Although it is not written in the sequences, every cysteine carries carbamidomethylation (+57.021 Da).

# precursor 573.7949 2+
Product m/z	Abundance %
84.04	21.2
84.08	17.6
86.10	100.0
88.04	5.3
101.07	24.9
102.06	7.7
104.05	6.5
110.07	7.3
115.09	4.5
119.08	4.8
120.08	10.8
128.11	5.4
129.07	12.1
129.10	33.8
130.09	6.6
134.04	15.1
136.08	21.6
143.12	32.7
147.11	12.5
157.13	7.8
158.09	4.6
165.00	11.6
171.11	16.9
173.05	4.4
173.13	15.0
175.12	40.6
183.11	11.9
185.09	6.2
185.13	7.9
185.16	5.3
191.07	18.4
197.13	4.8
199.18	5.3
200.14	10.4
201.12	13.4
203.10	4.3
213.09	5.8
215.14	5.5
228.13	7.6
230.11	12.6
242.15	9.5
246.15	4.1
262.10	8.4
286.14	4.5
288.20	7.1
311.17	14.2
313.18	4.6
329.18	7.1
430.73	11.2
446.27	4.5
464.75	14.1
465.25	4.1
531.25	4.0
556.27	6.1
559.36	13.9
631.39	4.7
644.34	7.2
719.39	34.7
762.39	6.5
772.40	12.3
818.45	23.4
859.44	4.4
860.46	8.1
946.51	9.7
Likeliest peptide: MKEAALQIAGD
ID confidence: probable, 85%
Elemental formula: C48H83N13O17S | Monoisotopic mass: 1145.5751 Da | Precursor mass error: +0.2 ppm | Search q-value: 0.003 | Observed mass: 1145.575 Da | Cleavage: one end was not made by the enzyme | Residues the ladder does not order: M1-A5
Annotation:
immonium E-H2O 84.04
immonium K-NH3 84.08
immonium L/I 86.10
immonium D 88.04
immonium Q 101.07
immonium E 102.06
immonium M 104.05
y1 134.04
y2-H2O 173.05
y2 191.07
internal IAG 242.15
y3 262.10
internal KEA-H2O 311.17
internal ALQ 313.18
internal KEA 329.18
b5 531.25
b6 644.34
b7 772.40

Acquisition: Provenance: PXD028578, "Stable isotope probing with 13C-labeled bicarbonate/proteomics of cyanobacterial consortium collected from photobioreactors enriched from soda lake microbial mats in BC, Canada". Sample conditions: organism: cyanobacterial consortium (Candidatus Phormidium alkaliphilum with heterotrophic bacteria); material: cell pellet; treatment: 13C-bicarbonate (2% 13C); setting: stirred photobioreactor, 16:8 h light:dark. Proteolysis: trypsin. Fragmentation was carried out by HCD, with Q Exactive as the instrument.